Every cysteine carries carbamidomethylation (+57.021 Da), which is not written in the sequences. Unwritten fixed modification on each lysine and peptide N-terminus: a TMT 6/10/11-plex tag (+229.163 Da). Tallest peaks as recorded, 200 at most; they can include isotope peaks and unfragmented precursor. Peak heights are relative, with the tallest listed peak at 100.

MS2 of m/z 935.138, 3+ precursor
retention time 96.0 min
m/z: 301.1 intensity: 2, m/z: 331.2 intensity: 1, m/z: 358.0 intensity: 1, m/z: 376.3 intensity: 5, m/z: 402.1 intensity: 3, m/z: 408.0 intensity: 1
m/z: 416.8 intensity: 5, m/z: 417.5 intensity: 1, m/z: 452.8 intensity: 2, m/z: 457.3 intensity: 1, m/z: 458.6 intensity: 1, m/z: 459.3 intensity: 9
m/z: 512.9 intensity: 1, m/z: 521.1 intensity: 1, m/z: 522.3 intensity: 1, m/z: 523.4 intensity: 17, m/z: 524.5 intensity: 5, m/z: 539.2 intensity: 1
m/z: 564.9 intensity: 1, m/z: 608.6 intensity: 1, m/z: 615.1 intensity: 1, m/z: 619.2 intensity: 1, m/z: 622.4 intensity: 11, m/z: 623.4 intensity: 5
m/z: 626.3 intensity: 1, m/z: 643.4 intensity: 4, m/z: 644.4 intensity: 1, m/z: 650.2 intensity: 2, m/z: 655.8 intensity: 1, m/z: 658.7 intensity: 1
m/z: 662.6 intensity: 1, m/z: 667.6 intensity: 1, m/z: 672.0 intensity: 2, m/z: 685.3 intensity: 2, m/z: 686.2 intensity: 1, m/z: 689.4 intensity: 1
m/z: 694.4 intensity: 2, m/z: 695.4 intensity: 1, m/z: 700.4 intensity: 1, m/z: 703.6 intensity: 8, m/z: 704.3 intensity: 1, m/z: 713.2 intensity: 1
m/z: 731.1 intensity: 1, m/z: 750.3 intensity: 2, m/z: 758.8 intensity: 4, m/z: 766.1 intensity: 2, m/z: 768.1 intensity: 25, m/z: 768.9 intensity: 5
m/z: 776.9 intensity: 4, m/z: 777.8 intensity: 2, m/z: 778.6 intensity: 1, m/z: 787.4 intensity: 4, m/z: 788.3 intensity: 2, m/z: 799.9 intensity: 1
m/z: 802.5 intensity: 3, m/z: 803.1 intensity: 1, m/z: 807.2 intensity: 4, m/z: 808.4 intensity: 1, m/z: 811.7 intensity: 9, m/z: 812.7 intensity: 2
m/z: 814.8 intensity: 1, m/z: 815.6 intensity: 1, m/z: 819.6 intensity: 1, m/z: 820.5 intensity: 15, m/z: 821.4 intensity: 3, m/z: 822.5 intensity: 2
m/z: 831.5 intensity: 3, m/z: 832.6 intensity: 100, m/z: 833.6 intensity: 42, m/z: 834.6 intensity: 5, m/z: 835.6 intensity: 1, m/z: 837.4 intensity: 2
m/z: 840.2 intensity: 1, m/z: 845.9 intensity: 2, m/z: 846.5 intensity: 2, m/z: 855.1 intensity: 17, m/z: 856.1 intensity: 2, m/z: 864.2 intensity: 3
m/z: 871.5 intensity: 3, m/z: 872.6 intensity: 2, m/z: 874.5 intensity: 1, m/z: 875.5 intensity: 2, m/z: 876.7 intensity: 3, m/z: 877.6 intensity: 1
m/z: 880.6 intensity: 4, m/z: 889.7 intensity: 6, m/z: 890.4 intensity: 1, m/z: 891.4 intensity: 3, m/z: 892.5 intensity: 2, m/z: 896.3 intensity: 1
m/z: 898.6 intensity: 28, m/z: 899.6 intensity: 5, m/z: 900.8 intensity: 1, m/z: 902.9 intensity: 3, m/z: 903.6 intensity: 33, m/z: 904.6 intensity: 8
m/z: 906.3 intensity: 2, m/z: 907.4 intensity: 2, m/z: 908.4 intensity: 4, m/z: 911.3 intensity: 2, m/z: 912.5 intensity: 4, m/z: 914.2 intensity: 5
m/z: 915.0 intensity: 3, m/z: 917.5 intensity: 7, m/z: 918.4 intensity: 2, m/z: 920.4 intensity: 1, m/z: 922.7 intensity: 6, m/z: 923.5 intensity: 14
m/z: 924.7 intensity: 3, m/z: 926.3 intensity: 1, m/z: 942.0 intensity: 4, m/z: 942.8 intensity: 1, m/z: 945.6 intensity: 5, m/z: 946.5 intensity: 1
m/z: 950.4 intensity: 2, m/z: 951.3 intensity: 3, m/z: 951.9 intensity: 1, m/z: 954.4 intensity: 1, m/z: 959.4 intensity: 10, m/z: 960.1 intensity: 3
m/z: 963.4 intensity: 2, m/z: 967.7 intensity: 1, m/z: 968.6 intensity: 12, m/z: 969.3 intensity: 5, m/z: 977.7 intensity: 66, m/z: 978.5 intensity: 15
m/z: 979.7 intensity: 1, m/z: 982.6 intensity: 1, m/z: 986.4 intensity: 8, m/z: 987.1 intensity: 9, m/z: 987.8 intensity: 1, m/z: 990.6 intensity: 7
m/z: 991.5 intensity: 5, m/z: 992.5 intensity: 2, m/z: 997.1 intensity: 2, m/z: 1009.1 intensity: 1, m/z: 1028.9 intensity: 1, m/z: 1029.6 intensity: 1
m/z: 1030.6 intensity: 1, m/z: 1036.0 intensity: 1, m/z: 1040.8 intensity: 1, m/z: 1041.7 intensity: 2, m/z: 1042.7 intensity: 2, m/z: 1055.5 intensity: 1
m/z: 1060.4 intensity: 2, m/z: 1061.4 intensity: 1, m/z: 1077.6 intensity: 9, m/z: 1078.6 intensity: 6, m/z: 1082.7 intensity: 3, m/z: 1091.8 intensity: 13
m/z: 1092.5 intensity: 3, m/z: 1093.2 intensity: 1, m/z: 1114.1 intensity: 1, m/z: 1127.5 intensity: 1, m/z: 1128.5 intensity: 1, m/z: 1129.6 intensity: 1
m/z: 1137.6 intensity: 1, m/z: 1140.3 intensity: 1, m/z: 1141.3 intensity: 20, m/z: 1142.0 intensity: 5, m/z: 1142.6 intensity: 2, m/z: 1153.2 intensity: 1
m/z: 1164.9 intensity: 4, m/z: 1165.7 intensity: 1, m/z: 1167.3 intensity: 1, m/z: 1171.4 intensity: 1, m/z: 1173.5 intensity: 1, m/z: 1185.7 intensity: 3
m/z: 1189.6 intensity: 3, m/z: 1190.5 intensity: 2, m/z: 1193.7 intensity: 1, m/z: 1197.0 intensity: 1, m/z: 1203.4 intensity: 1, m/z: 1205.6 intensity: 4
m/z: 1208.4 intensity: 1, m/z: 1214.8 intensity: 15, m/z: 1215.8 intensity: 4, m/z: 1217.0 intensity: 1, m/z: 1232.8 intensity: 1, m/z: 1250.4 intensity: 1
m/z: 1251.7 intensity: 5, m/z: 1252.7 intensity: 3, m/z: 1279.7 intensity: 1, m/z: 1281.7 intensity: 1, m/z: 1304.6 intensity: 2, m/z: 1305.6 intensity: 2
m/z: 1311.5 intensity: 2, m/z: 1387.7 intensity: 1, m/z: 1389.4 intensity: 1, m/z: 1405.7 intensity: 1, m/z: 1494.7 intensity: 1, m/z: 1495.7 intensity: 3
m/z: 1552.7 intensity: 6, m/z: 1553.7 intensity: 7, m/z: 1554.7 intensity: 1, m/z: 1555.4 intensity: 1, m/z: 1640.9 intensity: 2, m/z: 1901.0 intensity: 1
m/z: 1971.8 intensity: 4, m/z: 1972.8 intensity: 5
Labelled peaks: y1 +K at 376.3, y2 +F at 523.4, y3 +V at 622.4, y5 +PI at 832.6, y5++ at 416.8, y6 +A at 903.6, y7 +S at 990.6, y8 +S at 1077.6, y10 +SS at 1251.7, b3 +AGT at 459.3, b5 +PS at 643.4, b7 +GS at 787.4, b9 +SA at 945.6, b11 +DE at 1189.6, b12 +D at 1304.6, b13++ +T at 703.6, b14 +F at 1552.7, b14++ at 776.9, b15++ +S at 820.5, b17++ +SS at 907.4, b19 +SA at 1971.8, b19++ at 986.4, b21++ +PI at 1091.8, b22++ +V at 1141.3, b13-H2O++ at 694.4, b14-H2O++ at 768.1, b15-H2O++ at 811.7, b16-H2O++ at 855.1, b17-H2O++ at 898.6, b18-H2O++ at 942.0, b19-H2O++ at 977.7, b23-H2O++ at 1205.6, a8 at 846.5, b23++ or y22-H2O++ at 1214.8, y2 M+1 at 524.5, y3 M+1 at 623.4, b5 M+1 at 644.4, b7 M+1 at 788.3, y5 M+1 at 833.6, y6 M+1 at 904.6, b9 M+1 at 946.5, y7 M+1 at 991.5, y8 M+1 at 1078.6, b11 M+1 at 1190.5, y10 M+1 at 1252.7, b12 M+1 at 1305.6, b19 M+1 at 1972.8
Possible sequences:
- AGTPSGSSADEDTFSSSSAPIVFK | 99%
Mods: only the fixed ones
Calculated mass: 2802.3965 Da
Share of listed intensity explained: 62%
Bond coverage: 16 of 23
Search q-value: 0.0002
From protein: Suppressor of cytokine signaling 6 (SOCS6, O14544)
Species: Homo sapiens
Residues whose order the peaks leave open: A1-T3, P4-S5, G6-S7, S8-A9, D10-E11, P20-I21

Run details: Biological source: Homo sapiens. Sample details: fraction: 2. Proteins were digested with trypsin. The mass spectrometer used was Orbitrap Fusion Lumos, with CID as the fragmentation method. MS2 resolution: low (0.5 m/z tolerance).